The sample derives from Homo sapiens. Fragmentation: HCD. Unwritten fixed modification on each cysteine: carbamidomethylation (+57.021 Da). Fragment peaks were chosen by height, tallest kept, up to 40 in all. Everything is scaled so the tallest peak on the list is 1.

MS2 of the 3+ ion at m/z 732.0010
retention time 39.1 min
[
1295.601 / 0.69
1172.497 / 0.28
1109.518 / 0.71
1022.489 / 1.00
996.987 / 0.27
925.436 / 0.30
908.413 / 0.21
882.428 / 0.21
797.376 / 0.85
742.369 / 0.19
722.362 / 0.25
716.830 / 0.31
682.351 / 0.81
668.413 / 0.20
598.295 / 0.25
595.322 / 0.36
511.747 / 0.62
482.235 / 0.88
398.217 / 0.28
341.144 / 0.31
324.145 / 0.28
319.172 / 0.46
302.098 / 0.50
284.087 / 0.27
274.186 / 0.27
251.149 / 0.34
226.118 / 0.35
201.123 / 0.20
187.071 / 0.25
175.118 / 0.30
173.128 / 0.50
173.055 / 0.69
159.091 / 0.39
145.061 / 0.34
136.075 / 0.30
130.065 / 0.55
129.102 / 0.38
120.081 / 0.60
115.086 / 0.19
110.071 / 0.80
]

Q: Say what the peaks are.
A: 175.118 (y1); 319.172 (y3); 482.235 (y4); 595.322 (y5); 682.351 (y6); 797.376 (y7); 925.436 (y8); 1022.489 (y9); 511.747 (y9²⁺); 1109.518 (y10); 1295.601 (y11); 716.830 (y12²⁺); 882.428 (y15²⁺); 173.055 (b2); 302.098 (b3); 1172.497 (b10); 908.413 (y8-NH3); 284.087 (b3-H2O); 145.061 (a2); 173.128 (int(SL-CO)); 187.071 (int(GE)); 201.123 (int(SL)); 226.118 (int(PQ)); 251.149 (int(LH)); 324.145 (int(HW)); 341.144 (int(PQD)); 398.217 (int(FLH)); 110.071 (immonium H); 120.081 (immonium F); 136.075 (immonium Y); 159.091 (immonium W)

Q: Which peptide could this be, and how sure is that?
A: DGEEAFLHWSPQDSLYGSR (99%)

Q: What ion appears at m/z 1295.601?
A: That peak, m/z 1295.601, is y11: the last 11 residues (WSPQDSLYGSR), charge 1+.

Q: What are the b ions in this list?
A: b2, b3 and b10.